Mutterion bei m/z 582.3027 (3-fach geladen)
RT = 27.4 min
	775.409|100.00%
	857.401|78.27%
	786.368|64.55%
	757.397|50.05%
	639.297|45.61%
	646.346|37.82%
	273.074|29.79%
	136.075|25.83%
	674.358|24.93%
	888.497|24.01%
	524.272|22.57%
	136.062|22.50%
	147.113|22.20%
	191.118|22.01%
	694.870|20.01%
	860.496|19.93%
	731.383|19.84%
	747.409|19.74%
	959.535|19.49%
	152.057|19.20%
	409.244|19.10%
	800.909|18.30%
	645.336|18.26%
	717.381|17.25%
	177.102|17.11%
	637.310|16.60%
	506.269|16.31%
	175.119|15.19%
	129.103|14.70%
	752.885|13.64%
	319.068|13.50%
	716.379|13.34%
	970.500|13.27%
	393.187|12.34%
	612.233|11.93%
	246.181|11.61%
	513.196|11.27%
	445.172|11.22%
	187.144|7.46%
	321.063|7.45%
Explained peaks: 129.10 = y(1)-H2O; 136.08 = imm(Y); 147.11 = y(1); 177.10 = a(2); 246.18 = y(2); 409.24 = y(3); 524.27 = y(4); 639.30 = y(5); 674.36 = b(6); 757.40 = b(7)-H2O; 775.41 = b(7); 786.37 = y(6); 857.40 = y(7); 860.50 = a(8); 888.50 = b(8); 959.54 = b(9)
Candidate: GFIRAETIAFDDYVK (confidence 0.99)
Formula: C81H121N19O24
Backbone bonds with an ion: 9 of 14
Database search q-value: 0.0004
Measured neutral mass: 1743.886 Da

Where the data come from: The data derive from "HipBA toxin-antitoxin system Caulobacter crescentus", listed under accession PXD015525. The sample originates from Caulobacter vibrioides NA1000. Recorded for this sample: strain: NA1000; material: cells; genotype: wild type; time: exponential phase; medium: PYE; extract: SCX fraction, IMAC phosphopeptide enrichment. enzyme=trypsin. Tandem mass spectra were obtained on Q Exactive by means of HCD fragmentation.